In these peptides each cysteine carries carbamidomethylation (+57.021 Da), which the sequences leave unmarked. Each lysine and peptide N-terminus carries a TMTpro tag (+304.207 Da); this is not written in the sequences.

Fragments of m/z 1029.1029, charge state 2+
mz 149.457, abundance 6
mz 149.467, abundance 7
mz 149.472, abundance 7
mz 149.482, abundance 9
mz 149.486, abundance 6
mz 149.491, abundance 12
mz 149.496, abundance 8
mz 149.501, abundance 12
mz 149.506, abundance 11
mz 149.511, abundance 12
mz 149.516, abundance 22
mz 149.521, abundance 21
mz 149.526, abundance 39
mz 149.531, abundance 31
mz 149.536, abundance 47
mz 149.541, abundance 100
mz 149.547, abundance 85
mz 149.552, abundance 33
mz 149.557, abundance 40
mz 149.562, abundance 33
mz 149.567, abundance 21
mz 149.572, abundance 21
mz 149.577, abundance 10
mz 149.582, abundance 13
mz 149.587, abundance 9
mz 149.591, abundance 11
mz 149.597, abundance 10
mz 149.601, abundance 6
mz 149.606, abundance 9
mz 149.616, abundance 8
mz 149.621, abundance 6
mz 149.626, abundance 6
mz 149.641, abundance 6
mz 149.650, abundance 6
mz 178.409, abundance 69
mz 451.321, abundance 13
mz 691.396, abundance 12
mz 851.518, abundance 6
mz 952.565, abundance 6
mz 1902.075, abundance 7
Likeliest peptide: TIGDLSTLTASEIK
Estimated confidence: probable, 90%
Alternative assignments: none found
PTMs: only the fixed ones
Calculated monoisotopic mass: 2056.1913 Da
Error: -0.0 ppm
Explained intensity: 5%
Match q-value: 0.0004
Source protein: Telomere-associated protein RIF1 (RIF1, Q5UIP0)
Species: Homo sapiens
Stretches of unproven order: T1-D4, L5-L8, A10-I13
Peak annotations:
y1	451.321
b4	691.396
y6	952.565
y5	851.518

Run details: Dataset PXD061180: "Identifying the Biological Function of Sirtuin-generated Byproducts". The sample was prepared from Homo sapiens. Recorded for this sample: strain: HCT116; material: cell lysate; extract: soluble fraction after 48-58 °C heat gradient; multiplexed treatments: water control, O-acetyl-ADP-ribose, ADP-ribose, nicotinamide, NAD, AMP (1 mM each). The peptides come from proteins digested with trypsin. Instrument: Orbitrap Fusion Lumos, HCD.